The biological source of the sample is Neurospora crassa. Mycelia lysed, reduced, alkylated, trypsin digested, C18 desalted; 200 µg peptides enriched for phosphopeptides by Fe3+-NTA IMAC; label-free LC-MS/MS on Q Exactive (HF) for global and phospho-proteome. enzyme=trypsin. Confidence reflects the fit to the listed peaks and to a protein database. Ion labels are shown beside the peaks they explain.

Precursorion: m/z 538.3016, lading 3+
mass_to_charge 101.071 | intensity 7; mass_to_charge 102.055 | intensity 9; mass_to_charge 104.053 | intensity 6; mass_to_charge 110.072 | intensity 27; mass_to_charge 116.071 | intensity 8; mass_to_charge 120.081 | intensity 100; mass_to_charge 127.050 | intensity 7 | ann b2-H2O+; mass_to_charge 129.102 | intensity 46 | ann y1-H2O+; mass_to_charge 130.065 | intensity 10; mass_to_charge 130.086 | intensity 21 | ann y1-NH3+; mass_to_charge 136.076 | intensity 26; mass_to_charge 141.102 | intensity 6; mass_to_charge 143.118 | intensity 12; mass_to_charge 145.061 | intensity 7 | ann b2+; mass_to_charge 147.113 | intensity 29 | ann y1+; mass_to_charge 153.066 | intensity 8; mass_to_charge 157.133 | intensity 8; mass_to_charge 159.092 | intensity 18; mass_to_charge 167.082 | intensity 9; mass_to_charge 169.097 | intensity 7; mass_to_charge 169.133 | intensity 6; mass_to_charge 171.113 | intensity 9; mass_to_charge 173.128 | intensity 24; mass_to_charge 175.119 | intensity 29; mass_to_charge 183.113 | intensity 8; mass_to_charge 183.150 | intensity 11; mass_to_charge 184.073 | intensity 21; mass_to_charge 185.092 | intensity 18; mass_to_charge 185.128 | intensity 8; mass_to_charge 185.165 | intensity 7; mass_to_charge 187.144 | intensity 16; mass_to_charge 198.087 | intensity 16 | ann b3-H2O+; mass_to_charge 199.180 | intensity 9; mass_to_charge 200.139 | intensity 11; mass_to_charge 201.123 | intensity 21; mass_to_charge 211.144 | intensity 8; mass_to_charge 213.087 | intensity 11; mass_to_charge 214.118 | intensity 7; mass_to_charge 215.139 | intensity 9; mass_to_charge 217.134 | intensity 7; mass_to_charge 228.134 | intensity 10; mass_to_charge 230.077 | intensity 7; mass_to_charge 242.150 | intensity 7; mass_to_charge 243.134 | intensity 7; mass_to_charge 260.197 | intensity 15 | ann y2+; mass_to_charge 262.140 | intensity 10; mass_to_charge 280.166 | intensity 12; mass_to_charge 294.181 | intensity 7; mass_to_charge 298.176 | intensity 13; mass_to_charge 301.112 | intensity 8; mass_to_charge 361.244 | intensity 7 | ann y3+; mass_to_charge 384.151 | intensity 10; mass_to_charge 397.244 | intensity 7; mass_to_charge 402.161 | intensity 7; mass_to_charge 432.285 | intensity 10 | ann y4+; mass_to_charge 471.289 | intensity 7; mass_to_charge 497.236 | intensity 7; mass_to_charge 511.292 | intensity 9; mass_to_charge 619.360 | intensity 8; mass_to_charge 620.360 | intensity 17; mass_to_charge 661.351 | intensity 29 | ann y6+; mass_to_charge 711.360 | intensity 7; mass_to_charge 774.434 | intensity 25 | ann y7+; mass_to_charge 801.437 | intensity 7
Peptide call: GSAPSLVNILNDATIK
Posterior probability: 90%
Calculated mass: 1611.8832 Da | Share of listed intensity explained: 24% | Bonds covered: 7 of 15 | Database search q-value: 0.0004 | Protein match: Protein disulfide-isomerase erp38 (erp38, Q92249) | Observed mass: 1611.883 Da | Order taken from the database: G1-S2, A3-I9, N11-D12